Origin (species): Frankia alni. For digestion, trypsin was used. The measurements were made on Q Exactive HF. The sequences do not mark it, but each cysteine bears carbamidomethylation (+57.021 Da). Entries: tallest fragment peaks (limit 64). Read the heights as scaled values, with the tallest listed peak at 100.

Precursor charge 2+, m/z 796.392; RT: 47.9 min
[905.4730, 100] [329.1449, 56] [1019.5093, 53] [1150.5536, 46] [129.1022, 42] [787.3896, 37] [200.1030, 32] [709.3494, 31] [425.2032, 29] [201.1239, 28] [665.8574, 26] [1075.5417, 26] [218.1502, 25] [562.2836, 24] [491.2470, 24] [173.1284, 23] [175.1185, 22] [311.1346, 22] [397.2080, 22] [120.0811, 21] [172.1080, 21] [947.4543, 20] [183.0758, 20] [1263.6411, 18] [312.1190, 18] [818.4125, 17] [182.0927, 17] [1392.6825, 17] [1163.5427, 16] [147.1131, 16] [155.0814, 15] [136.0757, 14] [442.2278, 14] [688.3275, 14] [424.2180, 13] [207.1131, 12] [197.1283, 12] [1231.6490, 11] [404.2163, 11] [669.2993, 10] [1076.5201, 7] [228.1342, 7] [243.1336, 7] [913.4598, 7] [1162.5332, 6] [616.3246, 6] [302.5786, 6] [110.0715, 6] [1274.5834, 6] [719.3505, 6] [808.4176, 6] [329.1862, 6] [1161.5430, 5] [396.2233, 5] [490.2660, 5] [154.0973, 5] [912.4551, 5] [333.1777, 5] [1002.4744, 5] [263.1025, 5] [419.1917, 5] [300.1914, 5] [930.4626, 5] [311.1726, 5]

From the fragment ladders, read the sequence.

A neutral mass of 1590.769 Da follows from the precursor at m/z 796.392 with charge 2+.

Beginning at water plus a proton (19.018), read the y ions from the C-terminus:
y1 147.1131: +128.0953 = K
y2 218.1502: +71.0371 = A
y3 333.1777: +115.0275 = D
y4 404.2163: +71.0386 = A
y5 491.2470: +87.0307 = S
y6 562.2836: +71.0366 = A
y7 709.3494: +147.0658 = F
y8 808.4176: +99.0682 = V
y9 905.4730: +97.0554 = P
y10 1019.5093: +114.0363 = N
y11 1150.5536: +131.0443 = M
y12 1263.6411: +113.0875 = L/I
y13 1392.6825: +129.0414 = E
Remainder from the last y ion to MH+: 199.09 = maybe A + Q; order not shown

For the b series, read from the N-terminus and start from a proton (1.007):
b2 200.1030: +199.0957 = maybe A + Q; order not shown
b3 329.1449: +129.0419 = E
b4 442.2278: +113.0829 = L/I

From these steps alone: [199.0957 Da]ELMNPVFASADAK. Any L could be I.

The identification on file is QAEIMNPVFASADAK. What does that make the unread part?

199.0957 Da is QA, whose residues add up to 199.096.
Whole peptide: calculated 1590.771 Da, measured 1590.769.

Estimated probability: 0.99
Fragment assignments:
mz,ion
120.0811,imm. F
129.1022,y1-H2O
147.1131,y1
172.1080,a2
182.0927,b2-H2O
183.0758,b2-NH3
197.1283,internal PV
200.1030,b2
201.1239,y2-NH3
218.1502,y2
243.1336,internal EI
311.1346,b3-H2O
311.1726,internal NPV
312.1190,b3-NH3
329.1449,b3
333.1777,y3
404.2163,y4
424.2180,b4-H2O
425.2032,b4-NH3
442.2278,b4
491.2470,y5
562.2836,y6
669.2993,b6-H2O
688.3275,y13-NH3^2
709.3494,y7
787.3896,precursor-H2O^2
808.4176,y8
905.4730,y9
1019.5093,y10
1150.5536,y11
1263.6411,y12
1392.6825,y13